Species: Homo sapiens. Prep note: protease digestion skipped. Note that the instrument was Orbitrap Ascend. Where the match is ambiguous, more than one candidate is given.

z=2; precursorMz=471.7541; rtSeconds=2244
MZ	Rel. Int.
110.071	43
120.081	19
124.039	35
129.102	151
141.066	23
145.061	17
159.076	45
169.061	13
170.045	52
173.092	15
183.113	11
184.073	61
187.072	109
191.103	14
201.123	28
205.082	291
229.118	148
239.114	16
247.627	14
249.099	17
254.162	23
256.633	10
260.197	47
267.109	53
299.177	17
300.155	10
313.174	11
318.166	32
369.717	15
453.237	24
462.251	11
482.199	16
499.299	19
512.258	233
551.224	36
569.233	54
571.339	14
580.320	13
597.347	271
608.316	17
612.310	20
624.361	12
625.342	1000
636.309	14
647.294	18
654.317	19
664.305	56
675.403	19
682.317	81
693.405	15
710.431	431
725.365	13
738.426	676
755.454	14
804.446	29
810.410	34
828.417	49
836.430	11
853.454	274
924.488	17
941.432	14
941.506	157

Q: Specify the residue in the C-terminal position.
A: A = alanine.

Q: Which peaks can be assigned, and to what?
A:
y2 205.08
y3 318.17
b2 254.16
b5 512.26
b5++ 256.63
b6 625.34
b6++ 313.17
b7 738.43
b7++ 369.72
b8 853.45
y2-H2O 187.07
y3-H2O 300.16
b5-H2O++ 247.63
b6-NH3 608.32
b8-NH3 836.43
a6 597.35
a7 710.43
int SG 145.06
int ID-CO 201.12
int ID 229.12

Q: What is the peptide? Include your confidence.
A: RPNSGIIDA, 99%
Likely interfering peptide: HESGASIKI/2 at m/z 471.26, with y2 260.20, b2 267.11, b5 482.20, b6 569.23, y7 675.40, b7 682.32, y8 804.45, b8 810.41